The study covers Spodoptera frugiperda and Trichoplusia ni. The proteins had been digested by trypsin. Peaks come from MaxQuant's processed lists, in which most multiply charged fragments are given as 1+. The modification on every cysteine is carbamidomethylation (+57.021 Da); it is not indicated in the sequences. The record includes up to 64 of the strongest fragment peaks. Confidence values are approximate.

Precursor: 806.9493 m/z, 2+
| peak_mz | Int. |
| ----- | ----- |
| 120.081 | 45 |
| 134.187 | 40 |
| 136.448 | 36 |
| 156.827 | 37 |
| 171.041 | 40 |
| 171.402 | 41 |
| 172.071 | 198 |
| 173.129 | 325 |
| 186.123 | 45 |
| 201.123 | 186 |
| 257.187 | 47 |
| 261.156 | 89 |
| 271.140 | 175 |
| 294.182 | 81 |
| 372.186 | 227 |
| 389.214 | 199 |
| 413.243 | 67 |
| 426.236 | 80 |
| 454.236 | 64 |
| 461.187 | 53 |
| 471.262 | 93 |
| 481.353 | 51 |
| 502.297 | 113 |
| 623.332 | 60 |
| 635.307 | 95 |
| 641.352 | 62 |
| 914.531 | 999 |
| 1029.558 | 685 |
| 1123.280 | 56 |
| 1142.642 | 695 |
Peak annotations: 261.156 [y3 +GGK] | 389.214 [y4 +Q] | 502.297 [y5 +I] | 914.531 [y9] | 1029.558 [y10 +D] | 1142.642 [y11 +I] | 201.123 [b2 +SI] | 372.186 [b4 +GN] | 471.262 [b5 +V] | 186.123 [y2-H2O] | 173.129 [a2] | 172.071 [internal GN] | 271.140 [internal GNV] | 413.243 [internal PTTI]
Peptide call: SIGNVIDPTTIIQGGK
Certainty: high, 99%
PTMs: none
Theoretical neutral mass: 1611.8832 Da
Mass error: +0.5 ppm
Share of listed intensity explained: 82%
Backbone bonds with an ion: 8 of 15
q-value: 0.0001
Source protein: isoleucine--tRNA ligase (LOC113494367, A0A7E5VJG9)
Taxon: Trichoplusia ni
Precursor neutral mass: 1611.884 Da
Residues the ladder does not order: S1-I2, G3-N4, P8-I11, G14-K16